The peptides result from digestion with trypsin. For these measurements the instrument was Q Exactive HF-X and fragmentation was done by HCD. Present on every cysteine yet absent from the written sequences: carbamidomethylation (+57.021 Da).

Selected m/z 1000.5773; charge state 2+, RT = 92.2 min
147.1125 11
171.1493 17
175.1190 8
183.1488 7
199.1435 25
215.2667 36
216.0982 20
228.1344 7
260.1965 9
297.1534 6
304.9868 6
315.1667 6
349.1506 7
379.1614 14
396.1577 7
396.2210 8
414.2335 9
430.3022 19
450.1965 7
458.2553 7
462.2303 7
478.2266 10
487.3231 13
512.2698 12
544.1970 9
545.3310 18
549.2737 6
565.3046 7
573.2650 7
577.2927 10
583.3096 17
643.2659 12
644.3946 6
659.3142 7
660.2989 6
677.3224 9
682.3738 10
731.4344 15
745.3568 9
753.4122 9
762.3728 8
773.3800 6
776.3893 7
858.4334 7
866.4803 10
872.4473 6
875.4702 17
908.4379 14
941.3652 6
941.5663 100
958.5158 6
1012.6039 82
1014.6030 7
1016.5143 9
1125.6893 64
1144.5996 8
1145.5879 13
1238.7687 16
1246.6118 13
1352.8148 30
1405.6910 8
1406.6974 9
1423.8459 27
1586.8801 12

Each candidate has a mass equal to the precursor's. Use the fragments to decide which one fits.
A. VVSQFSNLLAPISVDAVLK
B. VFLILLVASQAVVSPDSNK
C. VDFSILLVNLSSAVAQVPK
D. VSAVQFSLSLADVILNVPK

A

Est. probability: 0.99
Annotation: 941.5663 y9; 1012.6039 y10; 1125.6893 y11; 1352.8148 y13; 199.1435 b2; 216.0982 internal SQ; 430.3022 y4; 545.3310 y5; 583.3096 internal PISVDA; 171.1493 a2; 875.4702 b8; 1238.7687 y12; 731.4344 y7; 512.2698 internal PISVD; 147.1125 y1; 745.3568 b7-NH3; 414.2335 b4; 260.1965 y2; 762.3728 b7; 396.2210 b4-H2O; 349.1506 internal FSN; 858.4334 b8-NH3; 450.1965 internal SQFS; 228.1344 internal NL; 644.3946 y6; 315.1667 internal VSQ; 297.1534 internal VSQ-H2O